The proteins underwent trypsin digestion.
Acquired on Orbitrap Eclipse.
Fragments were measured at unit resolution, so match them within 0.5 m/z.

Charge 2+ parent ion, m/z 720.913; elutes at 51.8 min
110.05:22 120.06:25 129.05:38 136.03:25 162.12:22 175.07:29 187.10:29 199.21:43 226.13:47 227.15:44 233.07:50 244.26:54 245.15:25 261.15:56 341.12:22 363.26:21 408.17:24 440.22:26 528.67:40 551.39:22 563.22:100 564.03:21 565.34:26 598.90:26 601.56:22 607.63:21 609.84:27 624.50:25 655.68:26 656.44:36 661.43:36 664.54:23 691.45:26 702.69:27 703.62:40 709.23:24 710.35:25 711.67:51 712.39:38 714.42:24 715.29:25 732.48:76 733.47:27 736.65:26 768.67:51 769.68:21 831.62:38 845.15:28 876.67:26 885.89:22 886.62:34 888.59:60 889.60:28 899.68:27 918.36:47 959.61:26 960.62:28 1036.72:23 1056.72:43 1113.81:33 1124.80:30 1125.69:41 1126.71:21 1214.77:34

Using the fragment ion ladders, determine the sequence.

Since the precursor at m/z 720.913 has charge 2+, its neutral mass is 1439.811 Da.

y-ion series, C-terminus onward, starting at 19.018 (water plus a proton):
y1 175.07: +156.05 = R
y 661.43: +486.36 = a gap (residues unknown)
y 732.48: +71.05 = A
y 831.62: +99.14 = V
y 888.59: +56.97 = G
y 959.61: +71.02 = A
y 1056.72: +97.11 = P
y 1113.81: +57.09 = G
y 1214.77: +100.96 = T
Between the last y ion and the whole peptide (MH+): 226.05 = a gap consistent with E + P, or L/I + L/I

Result: [226.05]TGPAGVA[486.36]R, incomplete where a mass is shown.

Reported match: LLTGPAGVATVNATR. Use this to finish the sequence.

LL accounts for the 226.05 gap (calc. 226.168).
TVNAT accounts for the 486.36 gap (calc. 486.244).
The peptide's calculated mass is 1439.810 Da.

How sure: firm, 99%
Marked peaks:
mz,ion
732.48,y7
888.59,y9
711.67,p-H2O++
1056.72,y11
199.21,a2
831.62,y8
661.43,y6
1214.77,y13
1113.81,y12
175.07,y1
889.60,y9 isotope
733.47,y7 isotope
691.45,b8-H2O
959.61,y10
664.54,y14++